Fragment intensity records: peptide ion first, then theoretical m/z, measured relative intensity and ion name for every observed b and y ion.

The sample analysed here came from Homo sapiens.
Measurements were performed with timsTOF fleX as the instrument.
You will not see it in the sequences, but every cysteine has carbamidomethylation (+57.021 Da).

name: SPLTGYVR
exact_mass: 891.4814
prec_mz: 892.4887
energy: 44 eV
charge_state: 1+
moz: [399.224,456.245,494.272,619.309,718.377]
I: [81,71,100,54,12]
assignment: ["b4","b5","y4","b6","b7"]

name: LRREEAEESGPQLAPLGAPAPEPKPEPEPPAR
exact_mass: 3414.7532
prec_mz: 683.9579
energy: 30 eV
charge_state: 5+
moz: [343.209,378.212,440.262,446.730,550.770,559.304,579.281,666.357,672.351,684.379,691.837,748.379,756.396,783.897,791.915,795.400,820.426,876.968,884.458,892.452,917.476,925.494,952.995,961.013,1117.600,1343.695]
I: [73,57,63,43,77,79,52,66,71,22,93,100,53,78,22,47,71,33,50,89,53,90,59,16,8,37]
assignment: ["y3","b6++","y4","y8++","b9++","y10++","b10++","y6","y12++","b5","b12++","b13++","y14++","b14++","y15++","y7","y16++","y17++","b7","y8","b17++","y18++","b18++","y19++","y10","y12"]

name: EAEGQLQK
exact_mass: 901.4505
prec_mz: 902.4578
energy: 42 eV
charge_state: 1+
moz: [388.255,515.210,516.314,573.336,628.294,702.378,756.352,773.415]
I: [99,34,69,42,100,60,68,54]
assignment: ["y3","b5","y4","y5","b6","y6","b7","y7"]

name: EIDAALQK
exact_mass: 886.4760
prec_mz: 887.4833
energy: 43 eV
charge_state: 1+
moz: [275.171,358.161,388.255,429.198,459.293,500.235,530.330,613.319,645.357,741.378,758.441]
I: [38,29,43,39,20,55,100,75,44,35,49]
assignment: ["y2","b3","y3","b4","y4","b5","y5","b6","y6","b7","y7"]

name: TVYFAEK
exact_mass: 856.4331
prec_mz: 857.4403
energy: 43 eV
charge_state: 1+
moz: [347.193,364.187,494.261,511.255,582.292,657.324,711.335,756.393]
I: [100,62,34,25,90,90,13,76]
assignment: ["y3","b3","y4","b4","b5","y5","b6","y6"]

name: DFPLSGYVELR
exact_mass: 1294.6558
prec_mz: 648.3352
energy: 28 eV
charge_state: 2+
moz: [263.103,288.203,360.155,473.239,560.271,679.377,736.399,780.356,823.431,879.425,936.515,1033.568]
I: [100,23,52,66,77,59,41,86,52,20,28,57]
assignment: ["b2","y2","b3","b4","b5","y5","y6","b7","y7","b8","y8","y9"]

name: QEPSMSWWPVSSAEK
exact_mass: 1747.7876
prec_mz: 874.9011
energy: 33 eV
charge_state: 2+
moz: [258.108,434.225,521.257,573.234,717.378,903.457,1032.424,1089.536,1176.568,1402.610,1491.694]
I: [100,62,74,67,78,41,53,11,37,34,22]
assignment: ["b2","y4","y5","b5","y7","y8","b8","y9","y10","b12","y13"]

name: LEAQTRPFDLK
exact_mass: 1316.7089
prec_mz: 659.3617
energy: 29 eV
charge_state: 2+
moz: [243.134,260.197,522.292,619.345,876.494,1004.552,1058.526,1075.589,1171.611]
I: [46,100,28,45,66,42,71,47,26]
assignment: ["b2","y2","y4","y5","y7","y8","b9","y9","b10"]

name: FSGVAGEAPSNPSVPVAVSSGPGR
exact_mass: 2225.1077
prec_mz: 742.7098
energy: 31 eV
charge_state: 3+
moz: [329.193,386.215,463.756,473.247,513.291,519.256,560.279,605.333,648.299,659.347,719.336,730.384,754.397,903.421,926.505,1017.464,1025.574,1201.548,1300.617]
I: [44,57,70,33,28,35,65,45,84,35,27,100,75,35,92,28,26,21,45]
assignment: ["y3","y4","y10++","y5","y11++","b6","y6","y13++","b7","y7","b8","y8","y16++","b10","y10","b11","y11","b13","b14"]

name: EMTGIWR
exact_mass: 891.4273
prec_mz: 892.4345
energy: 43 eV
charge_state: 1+
moz: [362.138,419.159,531.304,532.244,632.352,718.323,763.392]
I: [24,100,48,29,62,44,63]
assignment: ["b3","b4","y4","b5","y5","b6","y6"]

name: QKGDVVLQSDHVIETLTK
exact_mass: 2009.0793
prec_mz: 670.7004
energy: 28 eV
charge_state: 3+
moz: [296.171,314.182,429.209,434.748,462.292,528.278,591.335,635.836,653.841,692.378,704.419,710.383,740.430,741.912,791.446,803.487,848.959,868.489,877.470,881.970,940.546,941.518,1055.573,1142.605,1270.664]
I: [27,26,21,39,32,15,57,32,36,41,19,34,36,41,41,36,34,30,100,46,33,43,10,14,18]
assignment: ["y5++","b3","b4","b8++","y4","b5","y5","y11++","b12++","y12++","y6","b13++","b7","y13++","y14++","y7","y15++","b8","y16++","b16++","y8","y17++","y9","y10","y11"]

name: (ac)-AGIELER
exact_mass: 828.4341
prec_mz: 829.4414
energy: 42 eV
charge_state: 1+
moz: [413.203,417.246,526.287,546.288,659.372,716.394]
I: [48,52,87,100,19,48]
assignment: ["b4","y3","b5","y4","y5","y6"]